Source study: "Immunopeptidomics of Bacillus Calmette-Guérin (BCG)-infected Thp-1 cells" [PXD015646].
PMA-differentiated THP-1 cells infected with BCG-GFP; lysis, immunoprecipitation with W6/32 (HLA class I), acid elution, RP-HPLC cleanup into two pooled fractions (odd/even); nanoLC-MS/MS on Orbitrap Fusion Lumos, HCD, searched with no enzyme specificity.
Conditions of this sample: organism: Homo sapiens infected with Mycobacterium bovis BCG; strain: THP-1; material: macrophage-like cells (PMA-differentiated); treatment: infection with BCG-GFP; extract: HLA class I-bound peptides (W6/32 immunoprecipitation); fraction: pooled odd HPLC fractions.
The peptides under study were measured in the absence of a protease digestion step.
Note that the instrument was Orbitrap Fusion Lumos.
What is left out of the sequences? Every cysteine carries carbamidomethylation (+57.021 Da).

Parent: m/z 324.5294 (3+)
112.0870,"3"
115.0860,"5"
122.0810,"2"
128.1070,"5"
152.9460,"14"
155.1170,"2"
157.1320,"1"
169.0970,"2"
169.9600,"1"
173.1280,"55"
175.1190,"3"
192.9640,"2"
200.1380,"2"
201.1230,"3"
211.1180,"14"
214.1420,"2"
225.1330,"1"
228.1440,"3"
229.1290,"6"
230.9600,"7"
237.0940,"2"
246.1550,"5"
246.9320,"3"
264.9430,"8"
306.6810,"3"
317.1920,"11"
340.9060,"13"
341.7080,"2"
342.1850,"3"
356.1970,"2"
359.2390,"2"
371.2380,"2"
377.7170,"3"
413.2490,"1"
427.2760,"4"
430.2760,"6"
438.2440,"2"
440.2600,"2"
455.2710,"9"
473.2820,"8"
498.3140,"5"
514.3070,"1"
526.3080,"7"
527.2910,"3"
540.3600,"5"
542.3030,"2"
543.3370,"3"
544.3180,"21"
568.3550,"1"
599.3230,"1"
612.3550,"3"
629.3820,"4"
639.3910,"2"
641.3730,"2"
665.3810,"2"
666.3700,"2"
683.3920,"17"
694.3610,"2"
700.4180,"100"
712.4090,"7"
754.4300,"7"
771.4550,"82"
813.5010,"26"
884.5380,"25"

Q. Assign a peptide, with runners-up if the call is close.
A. SLARNLARA (almost certain, 99%)

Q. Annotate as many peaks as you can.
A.
112.0870: R-NH3 immonium
173.1280: a2
201.1230: b2
228.1440: y2-H2O
229.1290: y2-NH3
246.1550: y2
317.1920: y3
342.1850: ARN internal
377.7170: y7-NH3 2+
413.2490: y4-NH3
430.2760: y4
455.2710: LARN internal
514.3070: a5
527.2910: y5-NH3
542.3030: b5
544.3180: y5
683.3920: y6-NH3
700.4180: y6
754.4300: y7-NH3
771.4550: y7
884.5380: y8

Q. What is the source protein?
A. Nuclear pore complex protein Nup85 (NUP85, Q9BW27, Homo sapiens), residues 638 to 646.

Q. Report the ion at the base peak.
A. The signal at m/z 700.4180 is annotated y6: the last 6 residues (RNLARA), charge 1+.

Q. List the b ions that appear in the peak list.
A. b2 and b5.